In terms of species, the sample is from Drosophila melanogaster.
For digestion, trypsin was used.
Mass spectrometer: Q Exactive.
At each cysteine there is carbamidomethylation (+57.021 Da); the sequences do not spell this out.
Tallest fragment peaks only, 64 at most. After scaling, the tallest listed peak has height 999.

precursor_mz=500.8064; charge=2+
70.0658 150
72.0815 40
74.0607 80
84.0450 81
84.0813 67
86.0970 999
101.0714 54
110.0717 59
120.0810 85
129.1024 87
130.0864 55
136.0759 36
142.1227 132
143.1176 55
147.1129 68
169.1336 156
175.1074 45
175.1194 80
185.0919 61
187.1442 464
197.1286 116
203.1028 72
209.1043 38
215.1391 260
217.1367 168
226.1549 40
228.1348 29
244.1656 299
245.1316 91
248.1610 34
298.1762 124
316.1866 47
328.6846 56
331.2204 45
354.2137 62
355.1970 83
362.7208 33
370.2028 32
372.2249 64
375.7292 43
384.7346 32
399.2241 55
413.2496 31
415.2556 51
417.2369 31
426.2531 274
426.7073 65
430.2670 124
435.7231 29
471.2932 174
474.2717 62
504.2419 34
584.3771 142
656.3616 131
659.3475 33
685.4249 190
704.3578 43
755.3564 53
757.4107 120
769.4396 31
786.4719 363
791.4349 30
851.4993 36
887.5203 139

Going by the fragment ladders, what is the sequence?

The precursor m/z of 500.8064 at charge 2+ translates to a neutral mass of 999.598 Da.

We read the y series from the C-terminus, starting from water plus a proton (19.018):
y1 147.1129: +128.0951 = K
y2 244.1656: +97.0527 = P
y3 372.2249: +128.0593 = Q
y4 471.2932: +99.0683 = V
y5 584.3771: +113.0839 = L/I
y6 685.4249: +101.0478 = T
y7 786.4719: +101.0470 = T
y8 887.5203: +101.0484 = T
From: last y ion; to: whole peptide (MH+); difference: 113.09 = L/I

Reading from the N-terminal end, the b series starts at a proton (1.007):
b2 215.1391: +214.1318 = possibly L/I + T (order not shown)
b3 316.1866: +101.0475 = T
b4 417.2369: +101.0503 = T

We match the spectrum to ITTTIVQPK, calculated mass 999.596 Da. The masses do not tell L from I, so that choice is not read from the ladders.

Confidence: 0.99
Fragment ions:
P immonium 70.0658
V immonium 72.0815
T immonium 74.0607
Q-NH3 immonium 84.0450
K-NH3 immonium 84.0813
L/I immonium 86.0970
Q immonium 101.0714
y1-H2O 129.1024
y1-NH3 130.0864
y1 147.1129
int(TT-CO) 175.1074
int(TT-H2O) 185.0919
a2 187.1442
b2-H2O 197.1286
int(TT) 203.1028
b2 215.1391
y2-H2O 226.1549
int(VQ) 228.1348
y2 244.1656
b3-H2O 298.1762
b3 316.1866
y3-H2O 354.2137
y3-NH3 355.1970
y3 372.2249
y7-H2O++ 384.7346
b4-H2O 399.2241
int(TTIV) 415.2556
b4 417.2369
y4 471.2932
y5 584.3771
y6 685.4249
y7-NH3 769.4396
y7 786.4719
y8 887.5203